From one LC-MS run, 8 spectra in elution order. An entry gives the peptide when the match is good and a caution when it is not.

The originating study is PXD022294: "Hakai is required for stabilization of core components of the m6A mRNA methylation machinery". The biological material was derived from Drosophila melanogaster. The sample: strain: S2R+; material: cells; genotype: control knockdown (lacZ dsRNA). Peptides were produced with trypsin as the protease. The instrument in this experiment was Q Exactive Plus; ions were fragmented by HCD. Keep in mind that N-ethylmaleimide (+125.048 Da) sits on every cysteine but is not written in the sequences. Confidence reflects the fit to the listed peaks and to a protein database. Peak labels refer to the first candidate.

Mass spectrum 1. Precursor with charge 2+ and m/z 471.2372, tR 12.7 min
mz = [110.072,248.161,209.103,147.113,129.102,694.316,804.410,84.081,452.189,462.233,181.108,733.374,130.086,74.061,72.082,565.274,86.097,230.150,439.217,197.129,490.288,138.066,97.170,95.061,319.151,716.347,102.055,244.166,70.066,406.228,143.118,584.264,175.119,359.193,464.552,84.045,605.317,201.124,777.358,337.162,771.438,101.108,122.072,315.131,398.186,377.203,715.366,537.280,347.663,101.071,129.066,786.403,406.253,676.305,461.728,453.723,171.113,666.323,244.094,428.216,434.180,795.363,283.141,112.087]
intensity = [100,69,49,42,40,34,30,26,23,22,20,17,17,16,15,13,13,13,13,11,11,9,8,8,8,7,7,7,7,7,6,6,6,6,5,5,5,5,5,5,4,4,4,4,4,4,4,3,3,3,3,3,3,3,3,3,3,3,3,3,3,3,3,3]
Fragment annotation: [(147.11, "y1+"), (248.16, "y2+"), (377.20, "y3+"), (490.29, "y4+"), (605.32, "y5+"), (733.37, "y6+"), (804.41, "y7+"), (209.10, "b2+"), (337.16, "b3+"), (452.19, "b4+"), (565.27, "b5+"), (283.14, "b5++"), (694.32, "b6+"), (347.66, "b6++"), (795.36, "b7+"), (398.19, "b7++"), (129.10, "y1-H2O+"), (130.09, "y1-NH3+"), (230.15, "y2-H2O+"), (359.19, "y3-H2O+"), (715.37, "y6-H2O+"), (716.35, "y6-NH3+"), (786.40, "y7-H2O+"), (319.15, "b3-H2O+"), (434.18, "b4-H2O+"), (676.31, "b6-H2O+"), (777.36, "b7-H2O+"), (181.11, "a2+"), (537.28, "a5+"), (666.32, "a6+"), (462.23, "p-H2O++"), (244.09, "internal QD"), (315.13, "internal AQD"), (428.22, "internal AQDL"), (74.06, "Imm-T"), (84.05, "Imm-E-H2O"), (84.08, "Imm-K-NH3"), (86.10, "Imm-L/I"), (101.07, "Imm-Q"), (101.11, "Imm-K"), (102.06, "Imm-E"), (110.07, "Imm-H")]
Likeliest peptide: HAQDLETK [99%]

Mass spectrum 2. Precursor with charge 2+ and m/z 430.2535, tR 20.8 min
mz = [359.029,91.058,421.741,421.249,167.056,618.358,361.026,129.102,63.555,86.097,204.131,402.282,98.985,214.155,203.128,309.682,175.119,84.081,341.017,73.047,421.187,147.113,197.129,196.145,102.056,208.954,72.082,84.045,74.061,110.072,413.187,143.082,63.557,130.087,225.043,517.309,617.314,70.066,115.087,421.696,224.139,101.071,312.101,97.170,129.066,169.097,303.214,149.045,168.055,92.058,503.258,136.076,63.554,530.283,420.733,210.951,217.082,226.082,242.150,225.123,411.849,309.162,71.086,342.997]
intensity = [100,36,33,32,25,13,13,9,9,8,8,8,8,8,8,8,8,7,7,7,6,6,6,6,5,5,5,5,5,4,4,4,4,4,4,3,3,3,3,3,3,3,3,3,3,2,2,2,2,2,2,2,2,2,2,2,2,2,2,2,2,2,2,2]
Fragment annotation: [(175.12, "y1+"), (303.21, "y2+"), (402.28, "y3+"), (517.31, "y4+"), (618.36, "y5+"), (309.68, "y5++"), (242.15, "b2+"), (224.14, "b2-H2O+"), (225.12, "b2-NH3+"), (101.07, "a1+"), (214.16, "a2+"), (421.25, "p-H2O++"), (421.74, "p-NH3++"), (72.08, "Imm-V"), (74.06, "Imm-T"), (84.05, "Imm-Q-NH3"), (84.08, "Imm-K-NH3"), (86.10, "Imm-L/I")]
Likeliest peptide: QITDVKR [98%]

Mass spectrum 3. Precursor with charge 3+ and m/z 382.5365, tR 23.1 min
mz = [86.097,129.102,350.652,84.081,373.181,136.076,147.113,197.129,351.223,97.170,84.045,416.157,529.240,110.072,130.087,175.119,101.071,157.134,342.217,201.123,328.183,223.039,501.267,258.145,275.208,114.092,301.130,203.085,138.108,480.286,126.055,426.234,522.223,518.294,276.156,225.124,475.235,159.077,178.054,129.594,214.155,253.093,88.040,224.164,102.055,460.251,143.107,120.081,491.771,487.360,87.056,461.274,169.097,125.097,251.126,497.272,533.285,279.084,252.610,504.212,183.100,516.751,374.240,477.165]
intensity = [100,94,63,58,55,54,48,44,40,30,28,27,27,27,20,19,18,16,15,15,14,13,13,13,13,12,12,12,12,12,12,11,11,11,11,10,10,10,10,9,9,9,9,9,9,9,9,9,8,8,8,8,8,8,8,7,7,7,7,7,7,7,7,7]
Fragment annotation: [(147.11, "y1+"), (275.21, "y2+"), (138.11, "y2++"), (518.29, "y4+"), (491.77, "y8++"), (328.18, "y8+++"), (301.13, "b2+"), (416.16, "b3+"), (529.24, "b4+"), (129.10, "y1-H2O+"), (130.09, "y1-NH3+"), (129.59, "y2-NH3++"), (501.27, "y4-NH3+"), (84.05, "Imm-Q-NH3"), (84.08, "Imm-K-NH3"), (86.10, "Imm-L/I"), (88.04, "Imm-D"), (101.07, "Imm-Q"), (110.07, "Imm-H"), (136.08, "Imm-Y")]
Likeliest peptide: YHDIVQDKK [99%]
Apparently also in the isolation window: KEPAADASGAVK, 3+, precursor 381.87. Ions: b2+ 258.15, y4+ 374.24, b4+ 426.23, y5+ 461.27, b5+ 497.27

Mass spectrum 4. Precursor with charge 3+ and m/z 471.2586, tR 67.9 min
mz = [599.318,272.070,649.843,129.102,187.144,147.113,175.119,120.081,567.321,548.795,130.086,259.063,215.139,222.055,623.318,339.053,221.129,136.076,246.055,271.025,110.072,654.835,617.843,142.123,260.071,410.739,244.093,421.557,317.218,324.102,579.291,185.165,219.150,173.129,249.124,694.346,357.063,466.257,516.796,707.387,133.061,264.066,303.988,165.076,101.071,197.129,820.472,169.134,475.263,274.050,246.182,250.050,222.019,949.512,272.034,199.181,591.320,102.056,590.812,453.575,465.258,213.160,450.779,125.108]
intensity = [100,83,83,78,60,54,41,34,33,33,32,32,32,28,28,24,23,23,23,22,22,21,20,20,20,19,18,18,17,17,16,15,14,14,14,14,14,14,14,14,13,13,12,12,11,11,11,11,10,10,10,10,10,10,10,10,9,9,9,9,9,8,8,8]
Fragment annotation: [(175.12, "y1+"), (579.29, "y4+"), (707.39, "y5+"), (820.47, "y6+"), (410.74, "y6++"), (949.51, "y7+"), (475.26, "y7++"), (548.80, "y8++"), (599.32, "y9++"), (649.84, "y10++"), (215.14, "b2+"), (466.26, "y7-H2O++"), (516.80, "y8-CH4SO++"), (567.32, "y9-CH4SO++"), (617.84, "y10-CH4SO++"), (197.13, "b2-H2O+"), (187.14, "a2+"), (465.26, "p-H2O+++"), (102.06, "Imm-E"), (120.08, "Imm-F")]
Likeliest peptide: LTTFELKEM(ox)KR [99%]

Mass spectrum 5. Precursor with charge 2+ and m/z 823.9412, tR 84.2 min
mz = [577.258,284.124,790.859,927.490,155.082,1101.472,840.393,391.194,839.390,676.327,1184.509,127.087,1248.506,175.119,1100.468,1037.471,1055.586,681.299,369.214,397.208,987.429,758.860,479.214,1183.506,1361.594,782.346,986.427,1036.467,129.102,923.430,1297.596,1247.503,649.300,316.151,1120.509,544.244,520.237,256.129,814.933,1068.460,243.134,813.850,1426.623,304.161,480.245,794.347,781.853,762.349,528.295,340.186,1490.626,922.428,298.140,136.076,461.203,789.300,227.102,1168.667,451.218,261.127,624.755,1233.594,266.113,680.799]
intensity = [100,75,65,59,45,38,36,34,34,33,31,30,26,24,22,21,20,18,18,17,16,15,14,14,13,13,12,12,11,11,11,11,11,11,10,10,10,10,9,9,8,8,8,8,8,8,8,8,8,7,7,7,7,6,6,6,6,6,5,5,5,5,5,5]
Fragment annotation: [(175.12, "y1+"), (927.49, "y9+"), (1055.59, "y10+"), (528.30, "y10++"), (1168.67, "y11+"), (316.15, "b3+"), (479.21, "b4+"), (298.14, "b3-H2O+"), (461.20, "b4-H2O+"), (451.22, "a4+"), (814.93, "p-H2O++"), (136.08, "Imm-Y")]
Likeliest peptide: ESVYIKPAPVSETAR [90%]
Apparently also in the isolation window: GPELM(ox)NM(ox)YVGESER, 2+, precursor 822.35. Ions: b2+ 155.08, b3+ 284.12, y2+ 304.16, y3+ 391.19, b4+ 397.21, y4+ 520.24, b5+ 544.24, y5+ 577.26, y6+ 676.33, y7+ 839.39, y8+ 986.43, y9+ 1100.47, y10+ 1247.50

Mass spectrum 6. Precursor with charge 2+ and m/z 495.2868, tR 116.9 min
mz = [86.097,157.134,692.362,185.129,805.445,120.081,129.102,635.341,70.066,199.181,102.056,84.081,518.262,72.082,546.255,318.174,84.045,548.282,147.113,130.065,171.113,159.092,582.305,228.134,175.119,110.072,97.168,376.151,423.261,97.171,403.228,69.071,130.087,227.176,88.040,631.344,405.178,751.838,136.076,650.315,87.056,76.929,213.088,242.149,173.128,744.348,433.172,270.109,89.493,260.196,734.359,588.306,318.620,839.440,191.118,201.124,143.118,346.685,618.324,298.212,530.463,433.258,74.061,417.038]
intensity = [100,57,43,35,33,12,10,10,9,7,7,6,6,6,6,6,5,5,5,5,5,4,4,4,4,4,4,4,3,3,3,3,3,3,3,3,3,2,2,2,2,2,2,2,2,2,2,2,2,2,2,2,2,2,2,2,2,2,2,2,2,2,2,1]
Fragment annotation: [(147.11, "y1+"), (260.20, "y2+"), (423.26, "y3+"), (635.34, "y5+"), (318.17, "y5++"), (692.36, "y6+"), (346.69, "y6++"), (805.45, "y7+"), (403.23, "y7++"), (185.13, "b2+"), (298.21, "b3+"), (129.10, "y1-H2O+"), (130.09, "y1-NH3+"), (157.13, "a2+"), (143.12, "internal IG-CO"), (171.11, "internal IG"), (199.18, "internal LI-CO"), (213.09, "internal PD"), (227.18, "internal LI"), (270.11, "internal GPD"), (376.15, "internal PDY"), (433.17, "internal GPDY"), (70.07, "Imm-P"), (84.08, "Imm-K-NH3"), (86.10, "Imm-L/I"), (88.04, "Imm-D"), (136.08, "Imm-Y")]
Likeliest peptide: ALIGPDYIK [99%]

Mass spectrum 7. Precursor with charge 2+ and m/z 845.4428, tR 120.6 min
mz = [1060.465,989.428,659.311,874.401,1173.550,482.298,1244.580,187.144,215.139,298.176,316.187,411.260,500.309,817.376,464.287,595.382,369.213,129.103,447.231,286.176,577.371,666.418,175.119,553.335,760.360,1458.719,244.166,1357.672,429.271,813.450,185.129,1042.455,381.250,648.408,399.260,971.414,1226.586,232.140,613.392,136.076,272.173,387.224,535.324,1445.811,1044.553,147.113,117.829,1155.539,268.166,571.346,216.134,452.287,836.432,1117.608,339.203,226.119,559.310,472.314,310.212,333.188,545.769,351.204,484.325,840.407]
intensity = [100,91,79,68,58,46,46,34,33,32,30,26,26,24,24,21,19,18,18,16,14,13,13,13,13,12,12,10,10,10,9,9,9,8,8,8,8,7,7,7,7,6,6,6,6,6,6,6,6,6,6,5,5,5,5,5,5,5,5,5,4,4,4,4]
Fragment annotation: [(175.12, "y1+"), (272.17, "y2+"), (484.33, "y4+"), (1044.55, "y9+"), (216.13, "b2+"), (813.45, "p-CH4SO++")]
Likeliest peptide: SKTESINIM(ox)ADVLPR [60%]; or KSTESINIM(ox)ADVLPR [5%]; or none of these [35%]

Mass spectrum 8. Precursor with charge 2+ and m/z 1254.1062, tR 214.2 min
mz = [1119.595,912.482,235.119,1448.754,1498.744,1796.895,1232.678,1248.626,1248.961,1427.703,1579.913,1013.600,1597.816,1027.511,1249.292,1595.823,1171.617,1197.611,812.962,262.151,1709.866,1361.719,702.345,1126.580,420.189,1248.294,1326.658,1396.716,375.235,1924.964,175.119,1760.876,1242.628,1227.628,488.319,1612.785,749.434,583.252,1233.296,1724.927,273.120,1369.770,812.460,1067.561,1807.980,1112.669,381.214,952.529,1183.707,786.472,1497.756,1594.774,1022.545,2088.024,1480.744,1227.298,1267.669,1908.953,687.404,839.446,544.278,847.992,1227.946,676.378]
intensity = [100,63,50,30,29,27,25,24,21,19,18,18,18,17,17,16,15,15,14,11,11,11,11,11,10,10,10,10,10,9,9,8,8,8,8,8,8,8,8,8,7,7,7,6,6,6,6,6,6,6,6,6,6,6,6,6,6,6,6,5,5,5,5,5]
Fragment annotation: [(175.12, "y1+"), (262.15, "y2+"), (375.24, "y3+"), (488.32, "y4+"), (749.43, "y6+"), (1022.55, "y8+"), (1119.60, "y9+"), (1232.68, "y10+"), (1361.72, "y11+"), (1448.75, "y12+"), (1595.82, "y13+"), (1709.87, "y14+"), (1796.90, "y15+"), (1924.96, "y16+"), (2088.02, "y17+"), (273.12, "b3+"), (420.19, "b4+"), (583.25, "b5+")]
Likeliest peptide: GSQFYQSNFSELPSWNFLLSR [99%]
Apparently also in the isolation window: ICSGNTCPLDAAVGGIVAQEVLK, 2+, precursor 1254.63. Ions: y6+ 687.40, y7+ 786.47, y10+ 1013.60, y11+ 1112.67, y12+ 1183.71, y14+ 1369.77, y16+ 1579.91